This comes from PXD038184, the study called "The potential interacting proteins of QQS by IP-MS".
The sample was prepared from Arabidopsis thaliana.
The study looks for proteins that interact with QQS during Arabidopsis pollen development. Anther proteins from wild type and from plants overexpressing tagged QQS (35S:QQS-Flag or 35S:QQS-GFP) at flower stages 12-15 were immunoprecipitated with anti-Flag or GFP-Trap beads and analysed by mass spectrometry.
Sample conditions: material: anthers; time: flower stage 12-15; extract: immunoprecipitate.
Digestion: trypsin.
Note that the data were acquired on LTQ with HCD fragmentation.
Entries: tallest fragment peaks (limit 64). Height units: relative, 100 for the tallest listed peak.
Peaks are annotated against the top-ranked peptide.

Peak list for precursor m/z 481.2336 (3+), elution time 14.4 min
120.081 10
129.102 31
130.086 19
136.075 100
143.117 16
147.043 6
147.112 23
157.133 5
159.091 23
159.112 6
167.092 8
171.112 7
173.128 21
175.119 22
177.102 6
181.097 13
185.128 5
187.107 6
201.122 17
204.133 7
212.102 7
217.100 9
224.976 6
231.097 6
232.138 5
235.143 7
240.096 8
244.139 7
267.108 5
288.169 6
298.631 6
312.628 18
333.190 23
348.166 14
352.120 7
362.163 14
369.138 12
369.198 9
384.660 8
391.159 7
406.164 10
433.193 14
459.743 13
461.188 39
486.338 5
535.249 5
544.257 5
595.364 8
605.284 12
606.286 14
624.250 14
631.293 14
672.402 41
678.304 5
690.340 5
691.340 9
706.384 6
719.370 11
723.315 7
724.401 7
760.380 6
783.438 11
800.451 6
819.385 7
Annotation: 147.112 [y(1) +K]; 333.190 [y(2) +W]; 535.249 [y(4) +SD]; 606.286 [y(5) +A]; 719.370 [y(6) +I]; 267.108 [b(2) +HE]; 461.188 [b(4) +GH]; 231.097 [b(4)++]; 624.250 [b(5) +Y]; 312.628 [b(5)++]; 723.315 [b(6) +V]; 362.163 [b(6)++]; 129.102 [y(1)-H2O]; 130.086 [y(1)-NH3]; 433.193 [a(4)]; 136.075 [immonium Y]; 159.091 [immonium W]
Proposed sequence: HEGHYVIASDWK - almost certain
Modified residues: none; Calculated monoisotopic mass: 1440.6786 Da; Mass error: +0.2 ppm; Share of listed intensity explained: 45%; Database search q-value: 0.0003; Protein's organism: Arabidopsis thaliana; Precursor neutral mass: 1440.679 Da; Residues the ladder does not order: H1-E2, G3-H4, S9-D10